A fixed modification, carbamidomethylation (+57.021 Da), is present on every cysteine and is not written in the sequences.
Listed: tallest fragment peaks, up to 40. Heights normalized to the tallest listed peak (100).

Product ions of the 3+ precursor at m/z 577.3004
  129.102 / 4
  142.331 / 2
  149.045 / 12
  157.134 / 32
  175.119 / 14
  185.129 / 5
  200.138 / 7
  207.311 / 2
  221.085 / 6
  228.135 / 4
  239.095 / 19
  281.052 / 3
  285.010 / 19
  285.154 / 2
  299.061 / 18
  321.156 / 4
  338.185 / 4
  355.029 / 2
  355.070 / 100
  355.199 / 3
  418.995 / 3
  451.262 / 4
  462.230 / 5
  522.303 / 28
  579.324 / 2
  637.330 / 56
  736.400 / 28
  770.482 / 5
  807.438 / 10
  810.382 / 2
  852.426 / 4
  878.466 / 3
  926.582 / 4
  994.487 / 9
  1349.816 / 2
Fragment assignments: y1 +R 175.119, y2 +Y 338.185, y3 +L 451.262, y4 +A 522.303, y5 +D 637.330, y6 +V 736.400, y7 +A 807.438, y8 +A 878.466, b2 +AL 185.129, b5 +KEH 579.324, b8 +SAD 852.426, b9^2 +A 462.230, b10 +A 994.487, y2-NH3 321.156, a2 157.134
Peptide call: ALKEHSADAAVDALYR
Reliability: high
Calculated mass: 1728.8795 Da
Explained intensity: 49%
Bonds covered: 10 of 15
Source protein: Putative membrane alanyl aminopeptidase (NVIE_018390, A0A060HHL3)

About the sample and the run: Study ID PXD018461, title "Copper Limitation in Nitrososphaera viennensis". Taxonomy: Nitrososphaera viennensis EN76. Conditions of this sample: strain: EN76; material: cells; treatment: copper limitation (TETA chelator); time: 13 days; extract: TRIzol protein extract. The digesting enzyme was trypsin. Which instrument? Q Exactive Plus. Peaks come from MaxQuant's processed lists, in which most multiply charged fragments are given as 1+.